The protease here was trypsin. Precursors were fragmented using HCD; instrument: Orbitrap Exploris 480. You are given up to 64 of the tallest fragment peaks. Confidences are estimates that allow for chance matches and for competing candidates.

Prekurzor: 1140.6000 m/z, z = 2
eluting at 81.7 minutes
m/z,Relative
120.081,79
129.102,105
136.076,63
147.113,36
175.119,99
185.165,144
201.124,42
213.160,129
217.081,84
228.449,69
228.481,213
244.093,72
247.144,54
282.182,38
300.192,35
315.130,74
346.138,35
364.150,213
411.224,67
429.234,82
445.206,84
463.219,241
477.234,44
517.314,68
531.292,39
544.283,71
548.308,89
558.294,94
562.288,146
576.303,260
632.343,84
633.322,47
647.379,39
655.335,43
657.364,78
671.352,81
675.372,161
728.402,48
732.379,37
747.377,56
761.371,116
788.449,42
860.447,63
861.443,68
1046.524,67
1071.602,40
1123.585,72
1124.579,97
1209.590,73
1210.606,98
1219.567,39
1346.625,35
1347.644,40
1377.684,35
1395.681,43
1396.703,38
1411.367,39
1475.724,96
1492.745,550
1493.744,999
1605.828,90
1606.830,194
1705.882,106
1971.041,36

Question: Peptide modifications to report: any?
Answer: No, none.

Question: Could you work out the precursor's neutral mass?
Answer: With 1.00728 as the proton mass, (m/z − 1.00728) × 2 = 2279.185 Da.

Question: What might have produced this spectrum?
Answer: {"VISEFVIPSVYWVEDQNKK": 0.99}

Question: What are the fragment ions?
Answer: 147.11 [y1+], 517.31 [y4+], 860.45 [y7+], 1046.52 [y8+], 1209.59 [y9+], 1395.68 [y11+], 1492.75 [y12+], 1605.83 [y13+], 213.16 [b2+], 300.19 [b3+], 429.23 [b4+], 576.30 [b5+], 675.37 [b6+], 788.45 [b7+], 1071.60 [b10+], 129.10 [y1-H2O+], 1377.68 [y11-H2O+], 1475.72 [y12-NH3+], 282.18 [b3-H2O+], 411.22 [b4-H2O+], 558.29 [b5-H2O+], 657.36 [b6-H2O+], 185.17 [a2+], 548.31 [a5+], 647.38 [a6+], 346.14 [internal SEF-H2O], 364.15 [internal SEF], 463.22 [internal SEFV], 477.23 [internal ISEF], 120.08 [imm. F], 136.08 [imm. Y], 861.44 [y7+ iso1]

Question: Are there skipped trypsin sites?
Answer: 1 found, after K18.

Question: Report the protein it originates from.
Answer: E3 ubiquitin-protein ligase makorin-2 (MKRN2, Q9H000), residues 293 to 311.

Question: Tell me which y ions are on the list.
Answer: y1, y4, y7, y8, y9, y11, y12 and y13.